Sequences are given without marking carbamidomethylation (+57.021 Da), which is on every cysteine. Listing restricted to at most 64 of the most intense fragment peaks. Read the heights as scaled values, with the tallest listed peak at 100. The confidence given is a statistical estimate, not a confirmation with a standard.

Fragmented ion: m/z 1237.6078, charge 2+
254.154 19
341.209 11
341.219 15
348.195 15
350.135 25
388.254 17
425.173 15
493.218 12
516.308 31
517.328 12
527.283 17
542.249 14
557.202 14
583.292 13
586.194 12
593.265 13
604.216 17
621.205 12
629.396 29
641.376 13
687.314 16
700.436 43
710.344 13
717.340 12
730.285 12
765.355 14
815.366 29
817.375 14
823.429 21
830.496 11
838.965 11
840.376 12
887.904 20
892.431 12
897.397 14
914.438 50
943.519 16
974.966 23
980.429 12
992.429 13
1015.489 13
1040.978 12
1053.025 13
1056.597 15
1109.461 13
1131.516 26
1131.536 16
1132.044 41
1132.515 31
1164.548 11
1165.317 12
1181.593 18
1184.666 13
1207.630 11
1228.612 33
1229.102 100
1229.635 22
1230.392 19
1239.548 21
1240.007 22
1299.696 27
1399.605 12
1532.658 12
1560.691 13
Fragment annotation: y3 +QLK = 388.254; y4 +Q = 516.308; y5 +L = 629.396; y6 +A = 700.436; y8 +NE = 943.519; y9 +I = 1056.597; y10 +Q = 1184.666; y11 +D = 1299.696; y19++ = 1131.536; b3 +LVQ = 341.219; b5 +AD = 527.283; b7 +QC = 815.366; b8 +V = 914.438; b9 +T = 1015.489; b8-NH3 = 897.397; prec-H2O++ = 1228.612; prec-NH3++ = 1229.102; y19++ 13C = 1132.044
Ranking:
1) LVQADQCVTCDQINEALQQLK: 0.99
Modified residues: only the fixed ones
Molecular formula: C102H172N30O37S2
Intensity explained: 43%
Cleavages seen: 14 of 20
From protein: Uncharacterized protein (XAT740_LOCUS20453, A0A814S0U0)
Precursor neutral mass: 2473.201 Da
Order not shown by the fragments: L1-V2, A4-D5, Q6-C7, N14-E15, Q19-K21

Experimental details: Organism(s): Adineta vaga. The digest was prepared with trypsin. Tandem mass spectra were obtained on timsTOF Pro.